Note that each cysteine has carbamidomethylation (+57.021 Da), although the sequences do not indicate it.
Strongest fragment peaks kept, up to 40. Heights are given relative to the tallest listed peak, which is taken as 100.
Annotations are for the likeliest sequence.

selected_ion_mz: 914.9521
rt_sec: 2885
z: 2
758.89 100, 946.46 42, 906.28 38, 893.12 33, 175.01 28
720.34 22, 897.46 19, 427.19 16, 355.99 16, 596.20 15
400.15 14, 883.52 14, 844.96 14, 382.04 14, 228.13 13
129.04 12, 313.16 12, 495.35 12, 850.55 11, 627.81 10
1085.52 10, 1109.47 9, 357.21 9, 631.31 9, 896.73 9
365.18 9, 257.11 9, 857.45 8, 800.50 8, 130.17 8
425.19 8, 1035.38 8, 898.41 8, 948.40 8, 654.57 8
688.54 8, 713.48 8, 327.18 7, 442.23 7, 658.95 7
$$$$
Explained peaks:
175.01,y1 +R
720.34,y7
425.19,y8^2 +E
946.46,y9 +P
658.95,y12^2 +TLR
758.89,y14^2 +SL
844.96,y16^2 +GD
313.16,b3 +[Delta:H(2)C(2)]-NGD
400.15,b4 +S
883.52,b8
442.23,b8^2
1109.47,b10 +PE
1085.52,y10-NH3
382.04,b4-H2O
495.35,b5-H2O
596.20,b6-H2O
906.28,precursor-H2O^2
Likeliest peptide: [Delta:H(2)C(2)]-NGDSLTLRPEGTAGCVR (90%)
Calculated mass: 1827.8897 Da; Precursor mass error: -0.1 ppm; Matched intensity: 59%; Bond coverage: 8 of 16; Residues whose order the peaks leave open: G2-D3, T6-R8, G11-V16

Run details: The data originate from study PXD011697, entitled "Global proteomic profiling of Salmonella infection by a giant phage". organism=Salmonella phage SPN3US. Sample conditions: material: cells; medium: M9CA medium with glucose. Proteolysis: trypsin. The mass spectrometer used for acquisition was Orbitrap Fusion Lumos. Fragment m/z values are accurate only to about 0.5.